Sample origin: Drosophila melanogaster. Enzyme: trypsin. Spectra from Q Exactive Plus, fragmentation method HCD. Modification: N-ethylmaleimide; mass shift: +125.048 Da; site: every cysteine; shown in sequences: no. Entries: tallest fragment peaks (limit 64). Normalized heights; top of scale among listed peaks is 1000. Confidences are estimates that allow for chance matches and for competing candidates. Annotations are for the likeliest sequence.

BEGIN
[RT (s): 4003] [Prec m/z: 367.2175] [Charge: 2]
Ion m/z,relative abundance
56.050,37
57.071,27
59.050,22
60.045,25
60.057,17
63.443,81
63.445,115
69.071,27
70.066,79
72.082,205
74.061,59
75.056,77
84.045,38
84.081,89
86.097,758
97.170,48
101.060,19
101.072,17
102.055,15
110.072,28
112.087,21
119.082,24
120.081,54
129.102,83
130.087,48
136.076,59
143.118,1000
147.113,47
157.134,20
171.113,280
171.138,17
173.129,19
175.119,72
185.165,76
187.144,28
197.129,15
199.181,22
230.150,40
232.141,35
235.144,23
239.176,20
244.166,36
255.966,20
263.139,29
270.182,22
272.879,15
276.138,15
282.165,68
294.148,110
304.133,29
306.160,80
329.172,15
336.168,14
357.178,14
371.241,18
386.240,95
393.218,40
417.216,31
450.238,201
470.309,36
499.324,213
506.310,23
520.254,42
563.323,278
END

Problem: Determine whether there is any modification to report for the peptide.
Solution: Yes, this peptide carries oxidation on M6.

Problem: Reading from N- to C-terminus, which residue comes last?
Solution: Residue: lysine (K).

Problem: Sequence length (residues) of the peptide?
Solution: Residue count: 7.

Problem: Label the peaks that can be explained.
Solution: 147.11 -> y1 +K, 294.15 -> y2 +M(ox), 393.22 -> y3 +V, 450.24 -> y4 +G, 563.32 -> y5 +L, 282.17 -> y5²⁺, 171.11 -> b2 +GI, 129.10 -> y1-H2O, 130.09 -> y1-NH3, 230.15 -> y2-CH4SO, 276.14 -> y2-H2O, 386.24 -> y4-CH4SO, 499.32 -> y5-CH4SO, 143.12 -> a2, 270.18 -> int. LGV, 304.13 -> int. GVM(ox), 417.22 -> int. LGVM(ox), 72.08 -> immonium V, 84.08 -> immonium K-NH3, 86.10 -> immonium L/I

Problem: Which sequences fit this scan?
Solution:
  GILGVM(ox)K | 0.99

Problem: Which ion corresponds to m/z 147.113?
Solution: Peak at m/z 147.113, assigned y1: the last residue (K), charge 1+.

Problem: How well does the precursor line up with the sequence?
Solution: That is an error of +0.1 ppm, since the calculated m/z is 367.2175.